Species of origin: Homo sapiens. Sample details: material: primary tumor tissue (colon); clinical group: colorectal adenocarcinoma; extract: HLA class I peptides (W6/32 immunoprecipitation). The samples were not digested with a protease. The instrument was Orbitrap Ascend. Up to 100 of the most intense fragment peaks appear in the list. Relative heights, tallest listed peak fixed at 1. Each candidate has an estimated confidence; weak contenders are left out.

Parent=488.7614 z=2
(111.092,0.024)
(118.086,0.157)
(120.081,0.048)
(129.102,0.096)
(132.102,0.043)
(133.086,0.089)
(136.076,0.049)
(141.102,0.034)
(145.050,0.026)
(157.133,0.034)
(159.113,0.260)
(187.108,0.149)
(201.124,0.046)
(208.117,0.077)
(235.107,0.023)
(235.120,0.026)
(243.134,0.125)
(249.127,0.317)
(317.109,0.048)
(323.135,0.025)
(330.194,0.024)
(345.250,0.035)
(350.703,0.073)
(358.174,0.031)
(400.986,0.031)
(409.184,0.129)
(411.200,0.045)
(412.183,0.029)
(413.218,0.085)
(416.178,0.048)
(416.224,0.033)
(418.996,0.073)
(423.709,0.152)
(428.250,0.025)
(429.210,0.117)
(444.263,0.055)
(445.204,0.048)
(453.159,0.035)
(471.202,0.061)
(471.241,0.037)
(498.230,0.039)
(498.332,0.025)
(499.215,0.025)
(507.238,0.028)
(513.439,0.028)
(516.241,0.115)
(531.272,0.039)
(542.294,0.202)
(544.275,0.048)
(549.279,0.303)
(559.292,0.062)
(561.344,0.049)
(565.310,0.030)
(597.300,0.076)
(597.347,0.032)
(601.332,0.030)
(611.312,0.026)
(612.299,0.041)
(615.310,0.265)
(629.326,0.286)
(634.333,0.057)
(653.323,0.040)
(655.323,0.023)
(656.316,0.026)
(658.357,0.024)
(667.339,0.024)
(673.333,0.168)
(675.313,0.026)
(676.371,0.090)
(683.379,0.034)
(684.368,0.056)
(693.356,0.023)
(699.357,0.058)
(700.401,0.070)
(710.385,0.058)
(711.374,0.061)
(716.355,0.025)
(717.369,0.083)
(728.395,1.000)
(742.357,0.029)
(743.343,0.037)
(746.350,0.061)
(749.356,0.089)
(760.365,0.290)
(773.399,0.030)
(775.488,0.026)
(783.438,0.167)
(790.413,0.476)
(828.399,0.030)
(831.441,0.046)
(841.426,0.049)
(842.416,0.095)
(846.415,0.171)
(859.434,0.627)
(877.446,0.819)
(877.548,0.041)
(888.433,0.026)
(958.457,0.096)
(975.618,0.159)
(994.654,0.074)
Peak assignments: {"118.086": "y1 +V", "249.127": "y2 +M", "561.344": "y5 +KAL", "676.371": "y6 +D", "790.413": "y7 +N", "877.446": "y8 +S", "187.108": "b2 +VS", "416.178": "b4 +ND", "544.275": "b5 +K", "615.310": "b6 +A", "728.395": "b7 +L", "859.434": "b8 +M", "658.357": "y6-H2O", "597.300": "b6-H2O", "710.385": "b7-H2O", "711.374": "b7-NH3", "841.426": "b8-H2O", "842.416": "b8-NH3", "159.113": "a2", "700.401": "a7", "831.441": "a8", "317.109": "internal SND", "358.174": "internal NDK", "428.250": "internal DKAL", "429.210": "internal NDKA", "444.263": "internal KALM", "445.204": "internal SNDK"}
Call: VSNDKALMV (firm)
Elemental formula: C41H73N11O14S
Calculated monoisotopic mass: 975.5059 Da
Error: +2.4 ppm
Share of listed intensity explained: 51%
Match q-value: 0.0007
Protein match: Cyclic AMP-dependent transcription factor ATF-6 alpha (ATF6, P18850)
Location: 445-453
Residues the ladder does not order: none